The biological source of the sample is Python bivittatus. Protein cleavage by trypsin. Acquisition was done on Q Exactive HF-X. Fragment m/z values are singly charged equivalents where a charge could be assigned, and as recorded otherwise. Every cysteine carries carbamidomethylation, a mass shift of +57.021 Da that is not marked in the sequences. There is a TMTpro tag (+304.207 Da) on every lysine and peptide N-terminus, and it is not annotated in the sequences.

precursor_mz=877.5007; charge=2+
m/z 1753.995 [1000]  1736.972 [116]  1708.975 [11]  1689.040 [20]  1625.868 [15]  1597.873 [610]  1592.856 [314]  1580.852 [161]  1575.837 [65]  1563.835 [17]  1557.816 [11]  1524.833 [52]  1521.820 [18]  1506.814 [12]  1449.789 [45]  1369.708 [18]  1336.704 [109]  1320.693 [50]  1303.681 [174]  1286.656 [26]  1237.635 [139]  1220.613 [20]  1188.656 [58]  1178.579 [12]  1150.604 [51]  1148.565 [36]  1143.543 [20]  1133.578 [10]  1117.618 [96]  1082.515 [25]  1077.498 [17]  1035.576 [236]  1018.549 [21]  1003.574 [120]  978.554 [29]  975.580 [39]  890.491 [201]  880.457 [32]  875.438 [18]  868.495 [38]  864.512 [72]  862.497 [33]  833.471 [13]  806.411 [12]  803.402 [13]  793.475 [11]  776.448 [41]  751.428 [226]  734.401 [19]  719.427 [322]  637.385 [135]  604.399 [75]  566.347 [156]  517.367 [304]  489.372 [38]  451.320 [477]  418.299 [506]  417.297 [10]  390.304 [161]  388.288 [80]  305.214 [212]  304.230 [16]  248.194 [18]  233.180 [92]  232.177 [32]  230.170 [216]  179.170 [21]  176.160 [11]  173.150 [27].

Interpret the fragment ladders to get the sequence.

The precursor sits at m/z 877.5007 with charge 2+, so the neutral mass is 1752.987 Da.

The y-ion series, read from the C-terminus, with a start of 19.018 (water plus a proton):
y1 451.320: +432.302 = K(+304.21)
y2 566.347: +115.027 = D
y3 637.385: +71.038 = A
y4 751.428: +114.043 = N
y5 864.512: +113.084 = L/I
y6 978.554: +114.042 = N
y7 1035.576: +57.022 = G
y8 1150.604: +115.028 = D
y9 1237.635: +87.031 = S
y10 1336.704: +99.069 = V
Taking the last y ion from MH+ leaves 417.29 = L/I with the terminal +304.21

b series read N-terminus first; origin at a proton (1.007):
b1 418.299: +417.292 = L/I with the terminal +304.21
b2 517.367: +99.068 = V
b3 604.399: +87.032 = S
b4 719.427: +115.028 = D
b5 776.448: +57.021 = G
b6 890.491: +114.043 = N
b7 1003.574: +113.083 = L/I
b8 1117.618: +114.044 = N
b9 1188.656: +71.038 = A
b10 1303.681: +115.025 = D
From the last b ion up to MH+ less water: 432.30 = K(+304.21)

Matched to LVSDGNINADK, 1752.987 Da calc. Caveat: nothing in these steps tells L from I.

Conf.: confident
Assigned peaks: precursor 1753.995, b1 418.299, y1 451.320, b4 719.427, b2 517.367, y7 1035.576, y4 751.428, tag ion 305.214, b6 890.491, b10 1303.681, a1 390.304, y2 566.347, y9 1237.635, y3 637.385, b7 1003.574, y10 1336.704, b8 1117.618, b3 604.399, y5 864.512, b9 1188.656, y8 1150.604, b5 776.448, a7 975.580, precursor-H2O++ 868.495, a2 489.372, a6 862.497, y6 978.554, b10-NH3 1286.656, y7-NH3 1018.549, y9-NH3 1220.613, y4-NH3 734.401, y8-NH3 1133.578